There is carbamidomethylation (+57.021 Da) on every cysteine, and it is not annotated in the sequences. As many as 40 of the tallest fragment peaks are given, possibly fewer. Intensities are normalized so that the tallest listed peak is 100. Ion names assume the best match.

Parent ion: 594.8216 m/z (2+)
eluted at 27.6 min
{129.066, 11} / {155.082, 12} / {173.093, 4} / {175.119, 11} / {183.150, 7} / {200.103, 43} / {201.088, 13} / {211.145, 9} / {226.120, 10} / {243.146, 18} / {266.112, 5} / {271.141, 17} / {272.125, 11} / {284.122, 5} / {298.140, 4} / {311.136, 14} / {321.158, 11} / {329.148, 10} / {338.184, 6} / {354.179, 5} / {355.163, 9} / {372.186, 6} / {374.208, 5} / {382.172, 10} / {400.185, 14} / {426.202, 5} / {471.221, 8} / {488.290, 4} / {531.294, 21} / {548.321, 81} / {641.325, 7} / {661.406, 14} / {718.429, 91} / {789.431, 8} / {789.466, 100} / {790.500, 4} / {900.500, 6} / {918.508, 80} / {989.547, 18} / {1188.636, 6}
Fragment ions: b2 at 129.066, int(AE-CO) at 173.093, y1 at 175.119, int(LP-CO) at 183.150, b3 at 200.103, int(AE) at 201.088, int(LP) at 211.145, a4 at 243.146, b4 at 271.141, int(AAE) at 272.125, y2-NH3 at 321.158, int(GAAE) at 329.148, y2 at 338.184, int(PLY) at 374.208, b5-H2O at 382.172, b5 at 400.185, b6 at 471.221, y4-NH3 at 531.294, y4 at 548.321, b8 at 641.325, y5 at 661.406, y6 at 718.429, y7 at 789.466, y8-H2O at 900.500, y8 at 918.508, y9 at 989.547, parent at 1188.636
Ranked matches:
1. AGAAEAGLPLYR | 99%
Modified residues: none; Share of listed intensity explained: 87%; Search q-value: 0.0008; Residues the ladder does not order: A1-G2, P9-L10

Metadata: Sample origin: Schistosoma haematobium. Sample details: run type: fraction series; strain: Egyptian strain; extract: OFFGEL fraction, trypsin digest; fraction: 11. The protease used was trypsin. Note that the instrument was TripleTOF 5600.